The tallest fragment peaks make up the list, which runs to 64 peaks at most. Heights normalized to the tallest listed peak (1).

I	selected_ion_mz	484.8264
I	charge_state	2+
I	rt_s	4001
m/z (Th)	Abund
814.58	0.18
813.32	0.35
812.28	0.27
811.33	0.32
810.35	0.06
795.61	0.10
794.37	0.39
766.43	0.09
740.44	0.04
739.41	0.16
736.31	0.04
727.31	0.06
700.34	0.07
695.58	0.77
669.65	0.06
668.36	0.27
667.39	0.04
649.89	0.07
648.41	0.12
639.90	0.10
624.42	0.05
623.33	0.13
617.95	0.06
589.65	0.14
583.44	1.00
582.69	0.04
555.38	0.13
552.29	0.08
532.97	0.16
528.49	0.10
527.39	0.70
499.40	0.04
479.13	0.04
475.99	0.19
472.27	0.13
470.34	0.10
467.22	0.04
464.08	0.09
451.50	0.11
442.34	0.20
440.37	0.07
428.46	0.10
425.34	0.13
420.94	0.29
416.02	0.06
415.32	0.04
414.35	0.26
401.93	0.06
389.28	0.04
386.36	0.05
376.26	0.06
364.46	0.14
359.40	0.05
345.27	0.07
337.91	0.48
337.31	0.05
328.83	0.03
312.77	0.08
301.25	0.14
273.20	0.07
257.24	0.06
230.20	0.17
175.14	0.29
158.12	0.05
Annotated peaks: 175.14 (y1 +R) | 345.27 (y3 +AV) | 442.34 (y4 +P) | 555.38 (y5 +L) | 668.36 (y6 +L) | 301.25 (b1 +[+229.1629]-A) | 414.35 (b2 +L) | 527.39 (b3 +L) | 624.42 (b4 +P) | 695.58 (b5 +A) | 158.12 (y1-17) | 257.24 (y2-17) | 273.20 (a1) | 386.36 (a2) | 499.40 (a3) | 475.99 (p-18^2) | 415.32 (b2+i) | 528.49 (b3+i)
Proposed sequence: [+229.1629]-ALLPAVR
Posterior probability: 0.99
Chemical formula: C42[13C]4H82N11[15N]O10
Theoretical neutral mass: 967.6381 Da
Mass error: +0.1 ppm
Bond coverage: 6 of 6
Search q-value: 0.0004
Measured neutral mass: 967.638 Da
Order not shown by the fragments: none

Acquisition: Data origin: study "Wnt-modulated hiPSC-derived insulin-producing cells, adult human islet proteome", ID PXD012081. The biological source of the sample is Homo sapiens. Experimental condition: run type: fraction series; material: hiPSC-derived pancreatic endocrine cells and adult pancreatic islets (mixed in TMT pool); extract: basic pH reversed-phase peptide fraction. Digestion of the proteins employed trypsin. The mass spectrometer used was Orbitrap Fusion, with CID as the fragmentation method. Low-resolution MS/MS; allow 0.5 m/z on fragment masses.